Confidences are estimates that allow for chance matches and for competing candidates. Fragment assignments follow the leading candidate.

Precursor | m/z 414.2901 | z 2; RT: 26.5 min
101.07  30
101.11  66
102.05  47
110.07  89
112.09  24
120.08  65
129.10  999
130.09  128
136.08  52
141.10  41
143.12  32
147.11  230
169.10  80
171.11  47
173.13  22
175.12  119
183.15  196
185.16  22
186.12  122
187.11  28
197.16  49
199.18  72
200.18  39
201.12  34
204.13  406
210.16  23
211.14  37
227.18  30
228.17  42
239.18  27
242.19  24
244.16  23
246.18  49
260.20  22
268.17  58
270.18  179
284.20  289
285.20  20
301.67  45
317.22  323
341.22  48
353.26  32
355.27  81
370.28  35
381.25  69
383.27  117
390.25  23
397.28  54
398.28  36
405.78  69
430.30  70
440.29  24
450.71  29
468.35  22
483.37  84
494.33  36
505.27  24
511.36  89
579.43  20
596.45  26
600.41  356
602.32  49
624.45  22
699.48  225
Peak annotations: 147.11 (y1); 204.13 (y2); 317.22 (y3); 430.30 (y4); 600.41 (y6); 699.48 (y7); 228.17 (b2); 398.28 (b4); 511.36 (b5); 624.45 (b6); 129.10 (y1-18); 130.09 (y1-17); 186.12 (y2-18); 187.11 (y2-17); 210.16 (b2-18); 211.14 (b2-17); 268.17 (b3-17); 381.25 (b4-17); 494.33 (b5-17); 101.11 (a1); 200.18 (a2); 370.28 (a4); 483.37 (a5); 596.45 (a6); 405.78 (prec-17^2); 143.12 (internal GL-28); 171.11 (internal GL); 199.18 (internal LI-28); 227.18 (internal LI); 270.18 (internal VGL); 284.20 (internal GLI); 383.27 (internal VGLI); 397.28 (internal GLII)
Sequence: KVGLIIGK - confident
Intensity explained: 76%
Bond coverage: 6 of 7
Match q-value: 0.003
Neutral mass: 826.566 Da

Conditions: Proteins were proteolysed with trypsin. Acquired on Orbitrap Fusion Lumos.